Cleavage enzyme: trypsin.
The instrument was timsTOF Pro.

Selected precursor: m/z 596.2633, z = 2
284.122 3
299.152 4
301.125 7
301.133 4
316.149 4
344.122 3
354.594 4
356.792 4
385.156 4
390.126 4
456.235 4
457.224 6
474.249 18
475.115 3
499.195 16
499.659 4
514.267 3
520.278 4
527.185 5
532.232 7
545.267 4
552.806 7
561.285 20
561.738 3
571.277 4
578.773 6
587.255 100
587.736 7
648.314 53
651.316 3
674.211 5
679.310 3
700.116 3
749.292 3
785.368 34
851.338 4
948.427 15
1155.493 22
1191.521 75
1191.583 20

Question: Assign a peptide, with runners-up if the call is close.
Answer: QDYHSSPAMR, 0.99

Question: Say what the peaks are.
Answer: 474.249 y4; 561.285 y5; 648.314 y6; 785.368 y7; 948.427 y8; 532.232 y9²⁺; 456.235 y4-H2O; 457.224 y4-NH3; 316.149 y6-NH3²⁺; 390.126 b3-NH3; 527.185 b4-NH3; 587.255 parent-H2O²⁺; 1191.521 parent

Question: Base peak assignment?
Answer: The peak at m/z 587.255 is the ion parent-H2O²⁺, which here means the whole peptide after loss of water.

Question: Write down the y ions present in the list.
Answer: y4, y5, y6, y7, y8 and y9.